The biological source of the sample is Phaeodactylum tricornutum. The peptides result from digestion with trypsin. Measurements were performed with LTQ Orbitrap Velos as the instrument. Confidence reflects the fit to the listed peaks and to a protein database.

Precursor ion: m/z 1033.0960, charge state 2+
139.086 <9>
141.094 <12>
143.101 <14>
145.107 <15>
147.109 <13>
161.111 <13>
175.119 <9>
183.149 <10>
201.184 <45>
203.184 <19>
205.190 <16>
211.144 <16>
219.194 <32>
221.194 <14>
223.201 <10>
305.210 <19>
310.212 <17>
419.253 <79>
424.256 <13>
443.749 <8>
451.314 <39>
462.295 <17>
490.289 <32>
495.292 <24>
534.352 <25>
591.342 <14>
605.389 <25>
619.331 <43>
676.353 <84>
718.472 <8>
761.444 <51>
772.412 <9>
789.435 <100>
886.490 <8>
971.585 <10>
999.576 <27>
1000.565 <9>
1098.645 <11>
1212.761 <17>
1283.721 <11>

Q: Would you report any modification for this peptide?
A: Yes, as follows: an iTRAQ 8-plex tag on the N-terminus, oxidation on M13 and an iTRAQ 8-plex tag on K14.

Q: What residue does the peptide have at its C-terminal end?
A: That is lysine (K).

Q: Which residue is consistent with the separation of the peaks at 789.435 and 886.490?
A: The distance between the peaks is 97.055, which fits the residue mass of proline (P), 97.053.

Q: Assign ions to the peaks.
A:
| m/z | ion |
|---|---|
| 451.314 | y1 +K(itraq8) |
| 419.253 | b1 +(itraq8)-N |
| 490.289 | b2 +A |
| 619.331 | b3 +E |
| 676.353 | b4 +G |
| 789.435 | b5 +L |
| 886.490 | b6 +P |
| 999.576 | b7 +L |
| 1098.645 | b8 +V |
| 1283.721 | b10 +NA |
| 534.352 | y2-64 |
| 605.389 | y3-64 |
| 718.472 | y4-64 |
| 1212.761 | y9-64 |
| 772.412 | b5-17 |
| 462.295 | a2 |
| 591.342 | a3 |
| 761.444 | a5 |
| 183.149 | LP-28 internal |
| 211.144 | LP internal |
| 310.212 | PLV internal |
| 424.256 | PLVN internal |
| 495.292 | PLVNA internal |
| 305.210 | tag ion |

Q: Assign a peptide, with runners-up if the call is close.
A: {"(itraq8)-NAEGLPLVNALAM(ox)K(itraq8)": "99%"}

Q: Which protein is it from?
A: Uncharacterized protein (PHATRDRAFT_54686, B7G2A6), residues 943 to 956.

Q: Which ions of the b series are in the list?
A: b1, b2, b3, b4, b5, b6, b7, b8 and b10.

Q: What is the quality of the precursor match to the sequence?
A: Error -4.3 ppm vs. calculated m/z 1033.1004.